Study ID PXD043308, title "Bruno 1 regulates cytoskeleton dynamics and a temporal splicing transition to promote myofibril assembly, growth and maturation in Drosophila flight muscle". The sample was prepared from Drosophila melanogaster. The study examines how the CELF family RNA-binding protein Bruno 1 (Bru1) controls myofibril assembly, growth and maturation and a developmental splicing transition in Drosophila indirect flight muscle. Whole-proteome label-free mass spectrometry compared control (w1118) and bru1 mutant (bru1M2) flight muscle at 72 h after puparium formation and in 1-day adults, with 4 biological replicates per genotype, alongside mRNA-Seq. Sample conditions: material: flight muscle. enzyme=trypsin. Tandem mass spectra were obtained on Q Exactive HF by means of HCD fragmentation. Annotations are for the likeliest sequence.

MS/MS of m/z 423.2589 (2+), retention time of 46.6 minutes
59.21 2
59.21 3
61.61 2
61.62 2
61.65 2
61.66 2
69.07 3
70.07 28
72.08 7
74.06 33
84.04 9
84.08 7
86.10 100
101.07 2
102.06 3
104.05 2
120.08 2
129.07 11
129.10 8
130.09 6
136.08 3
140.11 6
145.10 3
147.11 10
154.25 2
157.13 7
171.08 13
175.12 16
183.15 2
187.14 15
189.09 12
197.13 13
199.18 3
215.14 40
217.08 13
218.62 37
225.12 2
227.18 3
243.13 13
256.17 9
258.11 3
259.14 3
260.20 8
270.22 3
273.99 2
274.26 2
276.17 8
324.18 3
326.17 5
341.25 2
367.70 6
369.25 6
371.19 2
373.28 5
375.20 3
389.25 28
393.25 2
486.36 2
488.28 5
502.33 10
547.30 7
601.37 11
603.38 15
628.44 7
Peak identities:
y1 +R: 175.12
y2 +T: 276.17
y3 +L: 389.25
y4 +I: 502.33
y5 +T: 603.38
b2 +EI: 243.13
y2-NH3: 259.14
b2-H2O: 225.12
b3-H2O: 326.17
a1: 102.06
a2: 215.14
int IL-CO: 199.18
int IL: 227.18
imm(T): 74.06
imm(E-H2O): 84.04
imm(L/I): 86.10
Sequences that fit:
- EITILTR - confident, 98%
Elemental formula: C37H68N10O12
Monoisotopic mass: 844.5018 Da
Precursor mass error: +1.7 ppm
Matched intensity: 48%
Bond coverage: 5 of 6
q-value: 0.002
Precursor neutral mass: 844.503 Da
Stretches of unproven order: E1-I2